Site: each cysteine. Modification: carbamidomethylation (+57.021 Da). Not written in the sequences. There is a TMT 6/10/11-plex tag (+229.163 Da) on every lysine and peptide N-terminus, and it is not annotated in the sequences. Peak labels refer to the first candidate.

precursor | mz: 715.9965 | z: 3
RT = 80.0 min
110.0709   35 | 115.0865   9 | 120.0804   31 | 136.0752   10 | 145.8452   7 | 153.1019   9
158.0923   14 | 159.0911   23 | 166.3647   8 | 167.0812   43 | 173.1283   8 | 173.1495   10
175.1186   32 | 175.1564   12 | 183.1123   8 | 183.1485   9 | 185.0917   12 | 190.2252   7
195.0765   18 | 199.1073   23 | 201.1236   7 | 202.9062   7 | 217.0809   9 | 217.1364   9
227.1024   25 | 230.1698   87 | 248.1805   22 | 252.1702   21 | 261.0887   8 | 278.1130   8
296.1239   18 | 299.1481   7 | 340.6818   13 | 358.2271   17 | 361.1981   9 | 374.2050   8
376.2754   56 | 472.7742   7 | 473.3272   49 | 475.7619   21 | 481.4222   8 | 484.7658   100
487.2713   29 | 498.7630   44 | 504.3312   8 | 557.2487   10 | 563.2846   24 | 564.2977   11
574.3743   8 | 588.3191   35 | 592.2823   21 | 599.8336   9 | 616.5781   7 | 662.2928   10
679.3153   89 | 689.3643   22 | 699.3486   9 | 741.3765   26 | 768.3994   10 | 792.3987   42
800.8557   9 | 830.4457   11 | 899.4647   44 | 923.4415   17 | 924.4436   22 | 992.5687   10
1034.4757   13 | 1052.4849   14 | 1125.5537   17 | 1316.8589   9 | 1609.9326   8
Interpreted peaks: 175.1186 -> y1 | 361.1981 -> y2 | 592.2823 -> y5 | 679.3153 -> y6 | 792.3987 -> y7 | 923.4415 -> y8 | 1052.4849 -> y9 | 358.2271 -> b1 | 487.2713 -> b2 | 588.3191 -> b3 | 830.4457 -> b5 | 158.0923 -> y1-NH3 | 662.2928 -> y6-NH3 | 1034.4757 -> y9-H2O | 699.3486 -> b4-H2O | 899.4647 -> b6-H3PO4 | 1125.5537 -> b8-H3PO4 | 159.0911 -> immonium W | 230.1698 -> whole tag
Peptide candidates:
1. QETELS(+79.97)PEMISSGSWR (high)
PTMs: phosphorylation on S6
Elemental formula: C85[13C]4H142N22[15N]O34PS
Error: +1.1 ppm
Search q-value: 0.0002
From protein: Phenylalanine--tRNA ligase alpha subunit (FARSA, Q9Y285)
Location: 188-203
Protein's organism: Homo sapiens

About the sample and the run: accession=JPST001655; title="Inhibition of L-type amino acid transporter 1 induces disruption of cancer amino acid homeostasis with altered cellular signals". Species: Homo sapiens. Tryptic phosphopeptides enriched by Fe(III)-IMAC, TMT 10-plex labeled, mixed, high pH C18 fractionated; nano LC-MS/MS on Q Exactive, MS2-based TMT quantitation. The sample: material: biliary tract cancer cells; strain: KKU-100; time: 15 min; extract: Fe(III)-IMAC phosphopeptide enrichment. Enzymatic digestion was performed using trypsin. MS instrument: Q Exactive.